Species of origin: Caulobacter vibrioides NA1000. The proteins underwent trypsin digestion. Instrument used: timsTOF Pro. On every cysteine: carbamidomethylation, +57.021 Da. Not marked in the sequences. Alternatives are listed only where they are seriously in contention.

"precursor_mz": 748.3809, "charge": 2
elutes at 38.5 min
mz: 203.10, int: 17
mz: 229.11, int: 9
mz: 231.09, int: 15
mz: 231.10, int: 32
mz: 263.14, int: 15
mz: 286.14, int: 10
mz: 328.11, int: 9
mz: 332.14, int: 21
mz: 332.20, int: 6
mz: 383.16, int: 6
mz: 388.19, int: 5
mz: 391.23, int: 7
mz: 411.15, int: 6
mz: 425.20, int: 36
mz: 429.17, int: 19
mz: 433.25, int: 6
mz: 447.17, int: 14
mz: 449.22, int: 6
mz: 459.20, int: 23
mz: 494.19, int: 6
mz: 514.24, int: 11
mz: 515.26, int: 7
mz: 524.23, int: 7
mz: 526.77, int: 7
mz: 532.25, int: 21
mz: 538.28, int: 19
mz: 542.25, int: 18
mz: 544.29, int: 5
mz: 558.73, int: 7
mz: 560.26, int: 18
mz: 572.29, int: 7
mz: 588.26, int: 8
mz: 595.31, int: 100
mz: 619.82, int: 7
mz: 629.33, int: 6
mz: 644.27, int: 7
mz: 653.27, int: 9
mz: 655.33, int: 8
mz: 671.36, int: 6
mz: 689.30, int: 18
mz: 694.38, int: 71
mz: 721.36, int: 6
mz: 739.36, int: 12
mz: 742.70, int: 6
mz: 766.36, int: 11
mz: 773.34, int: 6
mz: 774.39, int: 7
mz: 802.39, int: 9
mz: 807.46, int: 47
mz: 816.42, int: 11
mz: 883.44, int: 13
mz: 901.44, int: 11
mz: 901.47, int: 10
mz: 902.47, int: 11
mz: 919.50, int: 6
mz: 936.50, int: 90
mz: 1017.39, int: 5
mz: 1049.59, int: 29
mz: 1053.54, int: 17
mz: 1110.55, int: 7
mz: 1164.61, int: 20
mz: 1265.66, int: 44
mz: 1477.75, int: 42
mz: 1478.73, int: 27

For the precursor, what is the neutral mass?
1494.747 Da, obtained as 2 × (m/z − 1.00728).

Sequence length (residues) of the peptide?
Number of residues: 13.

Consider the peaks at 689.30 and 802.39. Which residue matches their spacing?
Taking the difference yields 113.09, in agreement with leucine or isoleucine (L/I), residue mass 113.08.

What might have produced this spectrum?
TETDLELVGIYDK, probability 0.99

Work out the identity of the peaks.
ion	m/z
y5	595.31
y8	936.50
y6	694.38
y7	807.46
y11	1265.66
y3	425.20
b2	231.10
y9	1049.59
b3	332.14
y10	1164.61
b4-18	429.17
y4	538.28
b5	560.26
b5-18	542.25
b6	689.30
a2	203.10
b10-18	1053.54
b4	447.17
b8-18	883.44
b8	901.44
b7	802.39
a7	774.39

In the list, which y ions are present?
y3, y4, y5, y6, y7, y8, y9, y10 and y11.

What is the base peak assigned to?
The peak at m/z 595.31 is assigned to y5, which represents the last 5 residues (GIYDK), charge 1+.

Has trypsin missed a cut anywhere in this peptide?
No missed cleavages.

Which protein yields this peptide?
Apolipoprotein N-acyltransferase (lnt, Q9AC16), residues 331 to 343.